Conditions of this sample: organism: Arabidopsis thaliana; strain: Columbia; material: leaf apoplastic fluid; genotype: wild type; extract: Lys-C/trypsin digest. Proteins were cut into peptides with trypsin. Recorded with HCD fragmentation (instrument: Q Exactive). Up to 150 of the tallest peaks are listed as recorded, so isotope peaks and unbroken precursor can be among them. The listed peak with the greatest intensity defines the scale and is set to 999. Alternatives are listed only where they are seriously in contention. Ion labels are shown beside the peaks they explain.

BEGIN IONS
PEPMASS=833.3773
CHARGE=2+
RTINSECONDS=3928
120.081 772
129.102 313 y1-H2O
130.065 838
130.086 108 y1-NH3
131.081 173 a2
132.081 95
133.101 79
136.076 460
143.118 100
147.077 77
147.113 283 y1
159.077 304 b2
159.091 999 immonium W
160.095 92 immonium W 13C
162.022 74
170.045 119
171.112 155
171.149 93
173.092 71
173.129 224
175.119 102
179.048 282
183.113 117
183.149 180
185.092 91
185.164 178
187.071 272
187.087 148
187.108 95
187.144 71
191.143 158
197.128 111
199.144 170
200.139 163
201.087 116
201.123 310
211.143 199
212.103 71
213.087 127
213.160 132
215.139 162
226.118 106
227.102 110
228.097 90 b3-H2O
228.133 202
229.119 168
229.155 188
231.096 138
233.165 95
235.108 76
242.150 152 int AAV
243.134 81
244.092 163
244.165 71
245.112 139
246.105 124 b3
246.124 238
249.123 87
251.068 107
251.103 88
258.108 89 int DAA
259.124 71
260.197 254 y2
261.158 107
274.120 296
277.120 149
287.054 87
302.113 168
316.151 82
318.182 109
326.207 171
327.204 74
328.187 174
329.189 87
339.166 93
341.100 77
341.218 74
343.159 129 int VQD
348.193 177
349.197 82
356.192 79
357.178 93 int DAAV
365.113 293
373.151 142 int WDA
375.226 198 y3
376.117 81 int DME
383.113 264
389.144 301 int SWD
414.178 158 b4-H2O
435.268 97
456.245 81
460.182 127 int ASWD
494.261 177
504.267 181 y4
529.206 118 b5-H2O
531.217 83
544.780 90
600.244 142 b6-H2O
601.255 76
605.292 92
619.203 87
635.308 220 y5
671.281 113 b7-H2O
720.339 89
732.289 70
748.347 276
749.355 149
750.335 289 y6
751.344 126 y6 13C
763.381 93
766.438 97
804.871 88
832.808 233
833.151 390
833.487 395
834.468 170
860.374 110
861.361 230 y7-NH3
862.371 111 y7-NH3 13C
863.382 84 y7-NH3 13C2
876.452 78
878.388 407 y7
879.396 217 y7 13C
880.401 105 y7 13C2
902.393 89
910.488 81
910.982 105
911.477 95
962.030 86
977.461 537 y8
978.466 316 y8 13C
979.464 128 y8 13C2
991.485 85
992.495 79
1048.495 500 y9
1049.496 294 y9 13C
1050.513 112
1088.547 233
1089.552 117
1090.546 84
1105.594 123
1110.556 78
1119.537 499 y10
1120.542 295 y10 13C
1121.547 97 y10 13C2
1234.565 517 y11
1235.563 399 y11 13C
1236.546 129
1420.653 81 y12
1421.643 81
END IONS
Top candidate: SASWDAAVQDMEDLK
Reliability: 99%
Not ruled out: none
Modifications: none
Precursor mass error: +2.9 ppm
Explained intensity: 39%
Bonds covered: 13 of 14
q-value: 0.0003
Neutral mass: 1664.740 Da
Residues whose order the peaks leave open: S1-A2